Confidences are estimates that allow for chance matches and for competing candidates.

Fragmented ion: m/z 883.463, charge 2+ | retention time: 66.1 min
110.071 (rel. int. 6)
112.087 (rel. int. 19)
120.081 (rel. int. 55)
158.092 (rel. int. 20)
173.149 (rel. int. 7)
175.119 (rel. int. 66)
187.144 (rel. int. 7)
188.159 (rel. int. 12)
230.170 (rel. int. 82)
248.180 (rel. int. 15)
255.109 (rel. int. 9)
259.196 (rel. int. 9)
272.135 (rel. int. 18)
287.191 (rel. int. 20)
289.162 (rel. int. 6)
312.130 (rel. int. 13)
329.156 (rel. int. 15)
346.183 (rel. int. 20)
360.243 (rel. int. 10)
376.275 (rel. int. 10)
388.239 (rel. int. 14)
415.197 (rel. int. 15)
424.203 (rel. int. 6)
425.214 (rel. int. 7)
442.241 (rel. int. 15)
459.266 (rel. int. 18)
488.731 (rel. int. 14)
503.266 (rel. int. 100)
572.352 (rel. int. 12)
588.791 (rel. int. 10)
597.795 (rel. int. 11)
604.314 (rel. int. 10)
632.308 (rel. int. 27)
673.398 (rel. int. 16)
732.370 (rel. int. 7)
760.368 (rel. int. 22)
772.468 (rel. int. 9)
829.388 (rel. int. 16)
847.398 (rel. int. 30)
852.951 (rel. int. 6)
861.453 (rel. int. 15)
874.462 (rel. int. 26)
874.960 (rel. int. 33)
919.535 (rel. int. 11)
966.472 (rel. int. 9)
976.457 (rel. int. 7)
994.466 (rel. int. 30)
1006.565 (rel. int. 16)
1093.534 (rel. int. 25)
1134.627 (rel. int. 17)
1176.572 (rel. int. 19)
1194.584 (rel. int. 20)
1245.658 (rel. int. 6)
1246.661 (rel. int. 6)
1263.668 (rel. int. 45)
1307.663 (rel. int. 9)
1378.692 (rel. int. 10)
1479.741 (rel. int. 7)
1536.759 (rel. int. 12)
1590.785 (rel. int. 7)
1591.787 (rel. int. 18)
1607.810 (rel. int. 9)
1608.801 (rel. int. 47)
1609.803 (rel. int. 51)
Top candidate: [+229.1629]-GTDEQSFVTILGNR 99%
Modifications: a TMT 6/10/11-plex tag on the N-terminus
Molecular formula: C73[13C]4H125N20[15N]O26
Calculated mass: 1764.9209 Da
Share of listed intensity explained: 75%
Backbone bonds with an ion: 13 of 13
Precursor neutral mass: 1764.911 Da
Termini: one end was not made by the enzyme
Ions assigned: 112.09 is Imm-R-NH3; 120.08 is Imm-F; 158.09 is y1-NH3; 175.12 is y1; 230.17 is tag ion; 259.20 is a1; 272.14 is y2-NH3; 287.19 is b1; 289.16 is y2; 329.16 is y3-NH3; 346.18 is y3; 360.24 is a2; 388.24 is b2; 442.24 is y4-NH3; 459.27 is y4; 503.27 is b3; 572.35 is y5; 604.31 is a4; 632.31 is b4; 673.40 is y6; 732.37 is a5; 760.37 is b5; 772.47 is y7; 829.39 is b6-H2O; 847.40 is b6; 874.46 is prec-H2O++; 874.96 is prec-NH3++; 919.54 is y8; 966.47 is a7; 976.46 is b7-H2O; 994.47 is b7; 1006.57 is y9; 1093.53 is b8; 1134.63 is y10; 1176.57 is b9-H2O; 1194.58 is b9; 1245.66 is y11-H2O; 1246.66 is y11-H2O isotope; 1263.67 is y11; 1307.66 is b10; 1378.69 is y12; 1479.74 is y13

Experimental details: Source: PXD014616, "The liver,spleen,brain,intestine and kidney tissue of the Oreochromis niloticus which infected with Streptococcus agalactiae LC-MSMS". Origin (species): Oreochromis niloticus niloticus. Recorded for this sample: fraction: 10. Enzymatic digestion was performed using trypsin. MS instrument: Q Exactive | fragmentation: HCD.